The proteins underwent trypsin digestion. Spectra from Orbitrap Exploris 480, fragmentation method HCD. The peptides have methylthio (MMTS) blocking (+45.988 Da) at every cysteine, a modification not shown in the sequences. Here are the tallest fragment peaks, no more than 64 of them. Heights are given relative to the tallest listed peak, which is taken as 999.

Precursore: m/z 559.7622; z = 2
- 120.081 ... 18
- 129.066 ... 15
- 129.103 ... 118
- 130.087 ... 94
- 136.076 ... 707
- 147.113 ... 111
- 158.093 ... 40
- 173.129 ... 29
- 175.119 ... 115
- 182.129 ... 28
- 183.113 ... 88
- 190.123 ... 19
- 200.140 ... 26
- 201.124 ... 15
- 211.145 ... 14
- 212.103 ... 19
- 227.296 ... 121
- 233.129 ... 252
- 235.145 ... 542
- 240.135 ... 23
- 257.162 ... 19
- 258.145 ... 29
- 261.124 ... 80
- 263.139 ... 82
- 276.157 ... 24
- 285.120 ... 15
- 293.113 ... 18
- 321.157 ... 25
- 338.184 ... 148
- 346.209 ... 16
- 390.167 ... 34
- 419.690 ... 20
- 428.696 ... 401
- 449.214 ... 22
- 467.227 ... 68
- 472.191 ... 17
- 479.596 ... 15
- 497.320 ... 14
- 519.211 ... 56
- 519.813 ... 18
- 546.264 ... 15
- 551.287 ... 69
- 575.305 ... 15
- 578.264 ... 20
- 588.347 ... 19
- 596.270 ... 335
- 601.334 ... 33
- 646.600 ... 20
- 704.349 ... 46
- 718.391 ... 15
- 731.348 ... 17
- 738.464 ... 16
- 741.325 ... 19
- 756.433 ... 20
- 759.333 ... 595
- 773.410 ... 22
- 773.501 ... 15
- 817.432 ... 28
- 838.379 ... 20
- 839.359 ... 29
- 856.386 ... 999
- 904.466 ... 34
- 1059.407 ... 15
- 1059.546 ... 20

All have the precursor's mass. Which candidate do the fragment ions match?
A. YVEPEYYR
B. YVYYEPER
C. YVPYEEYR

The answer is C, YVPYEEYR.

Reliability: 99%
Fragment assignments:
  136.076 imm Y
  158.093 y1-NH3
  175.119 y1
  233.129 int PY-CO
  235.145 a2
  261.124 int PY
  263.139 b2
  293.113 int YE
  321.157 y2-NH3
  338.184 y2
  390.167 int PYE
  419.690 y6-H2O^2
  428.696 y6^2
  449.214 y3-H2O
  467.227 y3
  519.211 int PYEE
  578.264 y4-H2O
  596.270 y4
  741.325 y5-H2O
  759.333 y5
  838.379 y6-H2O
  839.359 y6-NH3
  856.386 y6